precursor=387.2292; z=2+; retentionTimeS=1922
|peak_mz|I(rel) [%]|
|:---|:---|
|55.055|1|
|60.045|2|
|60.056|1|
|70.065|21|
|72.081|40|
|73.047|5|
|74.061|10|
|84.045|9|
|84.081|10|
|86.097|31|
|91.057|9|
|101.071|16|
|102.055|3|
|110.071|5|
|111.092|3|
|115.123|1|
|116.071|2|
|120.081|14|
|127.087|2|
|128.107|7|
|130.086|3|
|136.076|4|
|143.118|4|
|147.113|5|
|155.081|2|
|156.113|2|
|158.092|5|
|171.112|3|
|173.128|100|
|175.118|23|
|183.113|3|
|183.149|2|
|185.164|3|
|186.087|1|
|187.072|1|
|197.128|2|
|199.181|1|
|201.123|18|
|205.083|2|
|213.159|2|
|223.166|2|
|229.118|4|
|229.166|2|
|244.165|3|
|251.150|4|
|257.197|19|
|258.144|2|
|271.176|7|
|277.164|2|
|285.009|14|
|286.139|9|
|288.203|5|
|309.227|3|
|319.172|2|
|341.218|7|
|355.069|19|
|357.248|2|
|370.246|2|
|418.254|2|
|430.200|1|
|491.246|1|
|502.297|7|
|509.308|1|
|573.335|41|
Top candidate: TVADVIR (95%)
Mods: none
Molecular formula: C33H60N10O11
Matched intensity: 58%
Backbone bonds with an ion: 4 of 6
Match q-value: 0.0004
Protein match: T-complex protein 1 subunit gamma (A0A3Q0KEY1)
Order not shown by the fragments: T1-V2, D4-V5
Assignments:
m/z 72.081: imm. V
m/z 74.061: a1
m/z 86.097: imm. L/I
m/z 143.118: int(VA-CO)
m/z 158.092: y1-NH3
m/z 171.112: int(VA)
m/z 173.128: a2
m/z 175.118: y1
m/z 183.113: b2-H2O
m/z 185.164: int(VI-CO)
m/z 187.072: int(AD)
m/z 201.123: b2
m/z 213.159: int(VI)
m/z 244.165: a3
m/z 271.176: y2-NH3
m/z 286.139: int(VAD)
m/z 288.203: y2
m/z 370.246: y3-NH3
m/z 502.297: y4
m/z 573.335: y5

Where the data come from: The analysed material came from Schistosoma mansoni. Recorded for this sample: material: male posterior third (back end); time: adult, 45 days after mouse infection; sex: male. For digestion, trypsin was used.